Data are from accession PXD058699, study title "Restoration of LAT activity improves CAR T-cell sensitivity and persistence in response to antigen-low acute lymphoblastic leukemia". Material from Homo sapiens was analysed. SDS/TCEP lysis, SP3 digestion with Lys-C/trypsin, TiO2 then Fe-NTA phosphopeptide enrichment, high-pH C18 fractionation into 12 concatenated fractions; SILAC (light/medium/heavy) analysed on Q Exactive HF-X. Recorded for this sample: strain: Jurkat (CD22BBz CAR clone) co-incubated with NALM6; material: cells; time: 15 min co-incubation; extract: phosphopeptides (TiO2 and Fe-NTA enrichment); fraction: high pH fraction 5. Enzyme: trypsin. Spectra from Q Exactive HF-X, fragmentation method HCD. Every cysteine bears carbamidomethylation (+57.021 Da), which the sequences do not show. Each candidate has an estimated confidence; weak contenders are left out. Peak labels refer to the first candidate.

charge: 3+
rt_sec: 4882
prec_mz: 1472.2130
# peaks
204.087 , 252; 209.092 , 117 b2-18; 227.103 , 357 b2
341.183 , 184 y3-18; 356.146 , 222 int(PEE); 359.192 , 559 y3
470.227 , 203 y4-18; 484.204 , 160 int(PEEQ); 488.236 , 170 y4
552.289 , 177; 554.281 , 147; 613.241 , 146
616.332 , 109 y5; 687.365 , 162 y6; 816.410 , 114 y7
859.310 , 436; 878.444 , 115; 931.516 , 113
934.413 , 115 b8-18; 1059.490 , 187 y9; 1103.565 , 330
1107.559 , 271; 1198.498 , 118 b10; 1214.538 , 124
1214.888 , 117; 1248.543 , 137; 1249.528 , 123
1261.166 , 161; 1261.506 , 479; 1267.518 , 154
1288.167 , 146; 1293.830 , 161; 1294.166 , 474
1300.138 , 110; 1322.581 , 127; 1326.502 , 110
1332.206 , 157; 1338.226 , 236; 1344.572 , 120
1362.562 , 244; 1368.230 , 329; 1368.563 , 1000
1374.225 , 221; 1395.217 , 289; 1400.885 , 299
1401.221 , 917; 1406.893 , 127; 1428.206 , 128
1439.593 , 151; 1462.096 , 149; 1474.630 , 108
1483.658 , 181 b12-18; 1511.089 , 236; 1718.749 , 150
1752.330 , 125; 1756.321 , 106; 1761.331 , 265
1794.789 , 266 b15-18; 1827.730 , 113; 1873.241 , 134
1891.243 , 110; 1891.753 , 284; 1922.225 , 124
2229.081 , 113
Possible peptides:
  EPIPEEQEMDFRPVDEGEECS[Phospho]DS[Phospho]EGS[Phospho]HNEEAKEPDK [leaning]
Precursor neutral mass: 4413.617 Da